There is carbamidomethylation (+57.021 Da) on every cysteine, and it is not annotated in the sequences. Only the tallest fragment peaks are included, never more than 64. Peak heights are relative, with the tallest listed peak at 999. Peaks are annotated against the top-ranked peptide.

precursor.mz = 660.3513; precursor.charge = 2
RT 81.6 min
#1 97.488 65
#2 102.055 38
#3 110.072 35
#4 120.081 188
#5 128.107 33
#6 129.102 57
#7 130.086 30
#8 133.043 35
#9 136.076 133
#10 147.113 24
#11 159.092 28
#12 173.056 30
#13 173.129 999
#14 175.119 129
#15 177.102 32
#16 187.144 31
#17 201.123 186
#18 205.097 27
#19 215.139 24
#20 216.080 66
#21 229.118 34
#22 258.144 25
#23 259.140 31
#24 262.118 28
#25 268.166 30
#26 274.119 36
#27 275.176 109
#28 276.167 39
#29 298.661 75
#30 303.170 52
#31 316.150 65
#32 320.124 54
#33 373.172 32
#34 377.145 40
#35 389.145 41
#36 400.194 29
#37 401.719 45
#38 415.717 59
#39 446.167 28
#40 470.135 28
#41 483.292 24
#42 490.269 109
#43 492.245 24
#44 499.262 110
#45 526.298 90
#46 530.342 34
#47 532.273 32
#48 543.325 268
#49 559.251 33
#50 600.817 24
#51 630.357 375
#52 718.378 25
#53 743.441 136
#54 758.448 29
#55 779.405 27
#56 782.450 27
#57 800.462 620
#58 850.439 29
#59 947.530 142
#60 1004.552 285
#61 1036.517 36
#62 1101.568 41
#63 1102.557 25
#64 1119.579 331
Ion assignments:
y1	175.12
y2	276.17
y5	543.33
y6	630.36
y7	743.44
y8	800.46
y9	947.53
y10	1004.55
y11	1119.58
b2	201.12
b3	316.15
b4	373.17
y2-NH3	259.14
y5-NH3	526.30
y8-H2O	782.45
y11-H2O	1101.57
y11-NH3	1102.56
b6-H2O	559.25
a2	173.13
internal-DG	173.06
internal-GF-CO	177.10
internal-IT-CO	187.14
internal-GF	205.10
internal-IT	215.14
internal-ID	229.12
internal-GLS	258.14
internal-GFG	262.12
internal-PGI	268.17
internal-DGF	320.12
internal-DGFG	377.15
imm(F)	120.08
Interpretation: SIDGFGLSPGITR
ID confidence: 99%
Mods: none
Molecular formula: C58H94N16O19
Error: -0.1 ppm
Explained intensity: 74%
Backbone bonds with an ion: 9 of 12
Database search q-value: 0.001
Precursor neutral mass: 1318.688 Da

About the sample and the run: Protease for the digest: trypsin. Mass spectrometer Q Exactive, fragmentation HCD.